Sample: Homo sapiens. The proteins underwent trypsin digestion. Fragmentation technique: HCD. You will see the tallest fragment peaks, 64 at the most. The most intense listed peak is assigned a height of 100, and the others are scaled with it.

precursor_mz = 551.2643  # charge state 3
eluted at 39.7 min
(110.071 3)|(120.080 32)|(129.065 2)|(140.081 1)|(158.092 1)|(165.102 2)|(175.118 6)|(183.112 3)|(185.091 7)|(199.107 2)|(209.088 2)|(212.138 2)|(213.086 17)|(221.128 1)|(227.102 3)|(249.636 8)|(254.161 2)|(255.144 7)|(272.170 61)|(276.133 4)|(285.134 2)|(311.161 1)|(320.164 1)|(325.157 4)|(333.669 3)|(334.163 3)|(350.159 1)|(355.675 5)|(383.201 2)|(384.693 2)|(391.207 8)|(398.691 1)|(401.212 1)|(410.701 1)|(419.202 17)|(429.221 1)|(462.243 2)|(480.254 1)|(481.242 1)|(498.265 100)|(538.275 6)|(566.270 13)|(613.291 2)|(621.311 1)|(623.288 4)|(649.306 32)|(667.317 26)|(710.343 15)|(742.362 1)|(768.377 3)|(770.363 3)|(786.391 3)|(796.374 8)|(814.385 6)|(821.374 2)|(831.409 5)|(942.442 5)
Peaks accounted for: 110.07 imm. H, 120.08 imm. F, 158.09 y1-NH3, 175.12 y1, 183.11 a2, 185.09 internal PD-CO, 199.11 internal PE-CO, 213.09 internal PD, 227.10 internal PE, 249.64 y4²⁺, 254.16 y2-H2O, 255.14 y2-NH3, 272.17 y2, 276.13 internal FQ, 285.13 internal HF, 325.16 b6-H2O²⁺, 334.16 b6²⁺, 355.68 y6²⁺, 383.20 y3-H2O, 391.21 a4, 398.69 b7-H2O²⁺, 401.21 y3, 410.70 y7-H2O²⁺, 419.20 b4, 480.25 y4-H2O, 481.24 y4-NH3, 498.27 y4, 538.28 a5, 566.27 b5, 613.29 y5, 649.31 b6-H2O, 667.32 b6, 710.34 y6, 786.39 a7, 796.37 b7-H2O, 814.39 b7, 821.37 y7-NH3, 942.44 b8
Candidate: [-17.0265]-QVAHFTFQPDPEPR
P(correct): 0.99
Next best: none in contention
Modifications: cyclisation to pyroglutamate on the N-terminus
Elemental formula: C76H106N20O22
Calculated mass: 1650.7791 Da
From protein: 2-oxoisovalerate dehydrogenase subunit beta, mitochondrial (BCKDHB, P21953)
Measured neutral mass: 1650.771 Da
Residues the ladder does not order: Q1-H4